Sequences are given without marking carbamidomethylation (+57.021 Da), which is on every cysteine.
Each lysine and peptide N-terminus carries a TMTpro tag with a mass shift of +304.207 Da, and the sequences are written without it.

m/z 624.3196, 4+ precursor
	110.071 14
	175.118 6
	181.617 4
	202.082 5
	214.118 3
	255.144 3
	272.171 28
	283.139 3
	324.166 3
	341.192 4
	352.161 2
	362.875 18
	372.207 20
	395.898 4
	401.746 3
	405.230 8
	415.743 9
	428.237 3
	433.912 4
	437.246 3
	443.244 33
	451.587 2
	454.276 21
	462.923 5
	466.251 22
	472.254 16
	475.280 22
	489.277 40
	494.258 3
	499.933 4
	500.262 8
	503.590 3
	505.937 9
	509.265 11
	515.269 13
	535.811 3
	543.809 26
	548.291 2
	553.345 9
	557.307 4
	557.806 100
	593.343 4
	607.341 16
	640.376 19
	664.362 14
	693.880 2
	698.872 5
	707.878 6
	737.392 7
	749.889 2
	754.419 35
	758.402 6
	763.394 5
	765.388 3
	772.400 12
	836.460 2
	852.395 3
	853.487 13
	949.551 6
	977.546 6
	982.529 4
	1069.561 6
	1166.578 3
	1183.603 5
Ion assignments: y1 = 175.12, y2 = 272.17, y7 = 852.40, b5(2+) = 415.74, b6 = 977.55, b6(2+) = 489.28, b7(2+) = 557.81, b7(3+) = 372.21, b8(2+) = 607.34, b8(3+) = 405.23, b9(2+) = 664.36, b9(3+) = 443.24, b10(2+) = 707.88, b10(3+) = 472.25, b11(2+) = 772.40, b11(3+) = 515.27, b12(3+) = 548.29, y2-NH3 = 255.14, y3-H3PO4 = 341.19, y4-H3PO4 = 454.28, y5-H3PO4 = 553.35, y6-H3PO4 = 640.38, y7-H3PO4 = 754.42, y8-H3PO4 = 853.49, y9-H3PO4 = 982.53, y10-H3PO4 = 1069.56, y11-H3PO4 = 1183.60, b10-H2O(2+) = 698.87, b11-H2O(2+) = 763.39, a6 = 949.55, internal NS = 202.08, internal VN = 214.12, internal PGQ = 283.14, imm H = 110.07
Call: RPGQSFHVNSEVNSVLS[Phospho]PR [very strong]
PTMs: phosphorylation on S17
Theoretical neutral mass: 2493.2450 Da
Mass error: +1.7 ppm
Intensity explained: 71%
Backbone bonds with an ion: 10 of 18
Protein's organism: Homo sapiens
Precursor neutral mass: 2493.249 Da
Order taken from the database: R1-S5, N13-S17

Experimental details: The biological material was derived from Homo sapiens. Urea lysis, reduction/alkylation, LysC/trypsin digestion, TMT16 labelling, pooling, Fe-NTA phosphopeptide enrichment, StageTip desalting; hrMS2 on Orbitrap Eclipse (flow-through fractionated by basic reverse phase for RTS-SPS-MS3). Sample details: strain: RPE1; material: cells; tmt mix: wild type and Cdh1 mutant, barasertib and untreated. Peptides were produced with trypsin as the protease. Mass spectrometer: Orbitrap Eclipse. Fragmentation method: HCD.